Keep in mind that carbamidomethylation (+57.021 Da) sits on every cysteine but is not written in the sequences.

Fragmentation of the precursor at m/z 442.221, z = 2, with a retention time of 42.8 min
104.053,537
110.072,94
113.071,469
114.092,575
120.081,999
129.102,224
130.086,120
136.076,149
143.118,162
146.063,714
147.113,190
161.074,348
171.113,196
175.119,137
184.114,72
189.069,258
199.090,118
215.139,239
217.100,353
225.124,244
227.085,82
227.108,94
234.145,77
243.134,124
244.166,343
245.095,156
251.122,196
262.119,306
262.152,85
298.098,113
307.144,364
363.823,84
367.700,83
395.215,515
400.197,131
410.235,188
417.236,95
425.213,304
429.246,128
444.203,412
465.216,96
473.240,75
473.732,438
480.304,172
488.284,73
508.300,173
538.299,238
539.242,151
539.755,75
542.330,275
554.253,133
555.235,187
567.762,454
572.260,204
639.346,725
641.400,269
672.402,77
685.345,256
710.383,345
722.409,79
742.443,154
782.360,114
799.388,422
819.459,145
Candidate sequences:
#1 [Delta:H(2)C(2)]-M[Oxidation]ATLYSR - good
Modified residues: an acetaldehyde adduct on the N-terminus and oxidation on M1; Calculated monoisotopic mass: 882.4269 Da; Explained intensity: 25%; From protein: Prostaglandin-H2 D-isomerase (PTGDS, P41222); Location: 145-151; Protein's organism: Homo sapiens; Precursor neutral mass: 882.427 Da; Residues the ladder does not order: none
Ion assignments:
- y1 +R, 175.12
- y2 +S, 262.15
- y3 +Y, 425.21
- y4 +L, 538.30
- y5 +T, 639.35
- y6 +A, 710.38
- b2 +[Delta:H(2)C(2)]-M[Oxidation]A, 245.10
- b2-H2O, 227.09
- a1, 146.06
- a2, 217.10
- imm. M, 104.05
- imm. Y, 136.08

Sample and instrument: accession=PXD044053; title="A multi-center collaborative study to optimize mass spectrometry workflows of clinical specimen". This sample is of Homo sapiens origin. Proteolysis was carried out with trypsin. The data were collected using HCD fragmentation.